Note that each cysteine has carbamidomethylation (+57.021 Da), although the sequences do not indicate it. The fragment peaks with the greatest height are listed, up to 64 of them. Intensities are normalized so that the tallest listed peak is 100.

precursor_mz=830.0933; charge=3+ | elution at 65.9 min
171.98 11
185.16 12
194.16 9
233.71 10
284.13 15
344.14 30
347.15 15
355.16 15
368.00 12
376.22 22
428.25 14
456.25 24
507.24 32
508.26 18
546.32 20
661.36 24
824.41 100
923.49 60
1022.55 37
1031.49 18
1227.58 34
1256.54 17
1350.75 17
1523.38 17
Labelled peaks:
y8+: 824.41
y9+: 923.49
y10+: 1022.55
b13+: 1227.58
y7+: 661.36
b5+: 456.25
y4+: 376.22
y6+: 546.32
int ADPA: 355.16
int ADP: 284.13
a5+: 428.25
Top candidate: AGVDIISQAEGADPAAVVYDAVSAAK - 0.90
Modifications: none
Formula: C108H174N28O39
Explained intensity: 63%
Observed mass: 2487.258 Da

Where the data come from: Species in the dataset: Anaerostipes caccae and Pseudoramibacter alactolyticus. Experimental condition: material: cells; time: mid-exponential phase. enzyme=trypsin. These are HCD spectra acquired on Q Exactive.